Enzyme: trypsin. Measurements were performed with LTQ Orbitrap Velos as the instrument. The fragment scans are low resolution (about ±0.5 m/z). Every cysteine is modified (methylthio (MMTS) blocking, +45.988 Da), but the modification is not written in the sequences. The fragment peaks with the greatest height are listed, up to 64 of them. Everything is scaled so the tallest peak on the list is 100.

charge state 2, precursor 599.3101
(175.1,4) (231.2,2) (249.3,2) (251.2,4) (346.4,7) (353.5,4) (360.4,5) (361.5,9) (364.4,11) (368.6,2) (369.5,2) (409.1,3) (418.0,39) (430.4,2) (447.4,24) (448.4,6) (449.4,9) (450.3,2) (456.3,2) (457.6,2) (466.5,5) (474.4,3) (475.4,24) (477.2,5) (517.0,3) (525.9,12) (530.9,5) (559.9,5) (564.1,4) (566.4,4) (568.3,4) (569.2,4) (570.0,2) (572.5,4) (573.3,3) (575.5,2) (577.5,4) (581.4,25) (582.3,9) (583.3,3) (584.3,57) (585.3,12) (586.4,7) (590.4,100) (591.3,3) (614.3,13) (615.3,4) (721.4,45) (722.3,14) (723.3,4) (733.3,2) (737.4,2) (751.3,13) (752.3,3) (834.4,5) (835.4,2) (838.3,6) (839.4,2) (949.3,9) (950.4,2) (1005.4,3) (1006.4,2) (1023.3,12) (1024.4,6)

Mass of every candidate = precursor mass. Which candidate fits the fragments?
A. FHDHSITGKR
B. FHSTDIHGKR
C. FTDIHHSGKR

C fits best. b and y ions that find a matching peak: 9 for A, 7 for B and 18 for C.

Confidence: 0.99
Marked peaks: 175.1 y1+; 231.2 b2-H2O+; 360.4 y3+; 361.5 y6++; 364.4 b3+; 418.0 y7++; 447.4 y4+; 448.4 y4+ 13C; 449.4 a4+; 475.4 y8++; 477.2 b4+; 525.9 y9++; 566.4 y5-H2O+; 584.3 y5+; 585.3 y5+ 13C; 590.4 p-H2O++; 614.3 b5+; 615.3 b5+ 13C; 721.4 y6+; 722.3 y6+ 13C; 733.3 b6-H2O+; 751.3 b6+; 752.3 b6+ 13C; 834.4 y7+; 835.4 y7+ 13C; 838.3 b7+; 839.4 b7+ 13C; 949.3 y8+; 950.4 y8+ 13C; 1005.4 b9-H2O+; 1023.3 b9+; 1024.4 b9+ 13C